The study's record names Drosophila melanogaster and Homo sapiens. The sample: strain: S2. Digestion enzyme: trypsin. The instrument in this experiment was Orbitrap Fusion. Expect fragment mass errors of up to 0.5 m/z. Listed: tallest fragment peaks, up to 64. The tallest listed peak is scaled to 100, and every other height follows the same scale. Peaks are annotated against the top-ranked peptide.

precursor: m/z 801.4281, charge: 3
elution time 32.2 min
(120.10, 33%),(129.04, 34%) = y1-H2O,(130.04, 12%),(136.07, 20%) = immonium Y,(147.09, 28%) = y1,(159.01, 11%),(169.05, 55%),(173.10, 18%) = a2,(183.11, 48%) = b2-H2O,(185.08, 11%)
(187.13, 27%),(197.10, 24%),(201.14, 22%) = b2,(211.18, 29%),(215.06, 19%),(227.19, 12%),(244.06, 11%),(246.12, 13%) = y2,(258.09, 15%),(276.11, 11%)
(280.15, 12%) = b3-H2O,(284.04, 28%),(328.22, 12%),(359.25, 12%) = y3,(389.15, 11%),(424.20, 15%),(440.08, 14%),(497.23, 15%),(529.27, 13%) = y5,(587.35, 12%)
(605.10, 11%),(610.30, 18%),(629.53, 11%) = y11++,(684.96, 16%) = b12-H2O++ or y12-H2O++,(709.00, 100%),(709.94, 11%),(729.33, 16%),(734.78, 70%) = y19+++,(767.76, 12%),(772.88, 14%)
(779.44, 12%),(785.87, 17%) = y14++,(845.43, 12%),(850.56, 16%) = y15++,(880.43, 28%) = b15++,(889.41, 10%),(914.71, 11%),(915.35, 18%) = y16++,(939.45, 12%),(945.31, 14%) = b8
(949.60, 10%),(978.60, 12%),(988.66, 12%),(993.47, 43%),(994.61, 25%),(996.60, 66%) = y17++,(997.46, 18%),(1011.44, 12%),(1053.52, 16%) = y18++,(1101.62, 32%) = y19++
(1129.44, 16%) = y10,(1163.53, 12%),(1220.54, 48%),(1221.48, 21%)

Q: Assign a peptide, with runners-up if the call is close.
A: LSPIYEELAEKLQDEDVAIVK, high, 99%

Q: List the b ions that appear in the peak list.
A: b2, b8 and b15.

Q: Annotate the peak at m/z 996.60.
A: m/z 996.60, ion y17++, the last 17 residues (YEELAEKLQDEDVAIVK), charge 2+.